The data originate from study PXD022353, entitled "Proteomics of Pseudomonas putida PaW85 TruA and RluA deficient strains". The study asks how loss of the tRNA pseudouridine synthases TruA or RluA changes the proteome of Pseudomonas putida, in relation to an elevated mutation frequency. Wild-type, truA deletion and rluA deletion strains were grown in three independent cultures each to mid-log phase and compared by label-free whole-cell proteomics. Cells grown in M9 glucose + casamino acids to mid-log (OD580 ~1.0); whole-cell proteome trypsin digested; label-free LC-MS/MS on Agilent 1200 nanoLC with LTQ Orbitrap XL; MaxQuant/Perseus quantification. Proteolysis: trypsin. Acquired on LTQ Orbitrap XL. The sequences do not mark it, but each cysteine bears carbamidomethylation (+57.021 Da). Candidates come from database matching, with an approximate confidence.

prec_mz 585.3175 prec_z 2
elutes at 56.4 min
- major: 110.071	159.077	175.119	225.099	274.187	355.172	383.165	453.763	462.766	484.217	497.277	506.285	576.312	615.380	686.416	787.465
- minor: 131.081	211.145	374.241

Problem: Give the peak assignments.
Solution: y1 +R at 175.12 | y2 +V at 274.19 | y5 +LVE at 615.38 | y6 +A at 686.42 | y7 +T at 787.47 | y8++ +H at 462.77 | y9++ +S at 506.29 | b2 +SA at 159.08 | b4 +SH at 383.17 | b5 +T at 484.22 | y8-H2O++ at 453.76 | y9-H2O++ at 497.28 | a2 at 131.08 | a4 at 355.17 | p-H2O++ at 576.31 | int. SH at 225.10 | H immonium at 110.07

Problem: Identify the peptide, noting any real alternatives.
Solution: SASHTALVEVR
How sure: very high, 99%

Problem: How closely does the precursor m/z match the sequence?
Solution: That is an error of +0.4 ppm, since the calculated m/z is 585.3173.

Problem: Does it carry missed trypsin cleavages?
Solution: The peptide contains none.

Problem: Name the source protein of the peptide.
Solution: Peptidase (PP_1908, Q88LM2), residues 73 to 83.

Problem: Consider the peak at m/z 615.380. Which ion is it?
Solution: The peak at m/z 615.380 comes from y5, that is, the last 5 residues (LVEVR), charge 1+.